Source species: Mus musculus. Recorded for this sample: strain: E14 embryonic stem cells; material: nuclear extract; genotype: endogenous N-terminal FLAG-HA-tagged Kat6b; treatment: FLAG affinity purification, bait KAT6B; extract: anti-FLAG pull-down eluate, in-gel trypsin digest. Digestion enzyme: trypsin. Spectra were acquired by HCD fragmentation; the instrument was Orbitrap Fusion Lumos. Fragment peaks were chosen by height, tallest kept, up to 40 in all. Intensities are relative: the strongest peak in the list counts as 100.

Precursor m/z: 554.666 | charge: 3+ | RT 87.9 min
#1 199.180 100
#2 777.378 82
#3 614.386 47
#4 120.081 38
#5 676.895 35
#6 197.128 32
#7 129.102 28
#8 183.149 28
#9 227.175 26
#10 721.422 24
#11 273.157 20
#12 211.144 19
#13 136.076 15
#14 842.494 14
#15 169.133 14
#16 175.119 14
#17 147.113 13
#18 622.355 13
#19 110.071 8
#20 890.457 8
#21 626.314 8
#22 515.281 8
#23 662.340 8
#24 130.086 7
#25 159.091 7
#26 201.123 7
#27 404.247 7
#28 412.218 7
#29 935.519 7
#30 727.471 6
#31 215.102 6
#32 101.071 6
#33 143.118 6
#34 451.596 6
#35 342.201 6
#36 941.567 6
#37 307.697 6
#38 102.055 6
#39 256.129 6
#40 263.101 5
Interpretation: VPLPSAGVVDIPIKEK [near certain]
Molecular formula: C77H132N18O22 | Cleavages seen: 9 of 15 | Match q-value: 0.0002 | From protein: Pseudouridylate synthase RPUSD4, mitochondrial (Rpusd4, Q9CWX4) | Taxon: Mus musculus | Observed mass: 1660.976 Da | Residues whose order the peaks leave open: V1-P2, P4-G7, P12-I13, K14-E15
Assignments:
102.06 imm E
129.10 y1-H2O
130.09 y1-NH3
147.11 y1
169.13 a2
197.13 b2
256.13 PSA internal
307.70 y5^2
404.25 y3
412.22 PSAGV internal
451.60 y13^3
614.39 y5
622.36 b7
676.90 y13^2
721.42 b8
727.47 y6
842.49 y7
935.52 b10
941.57 y8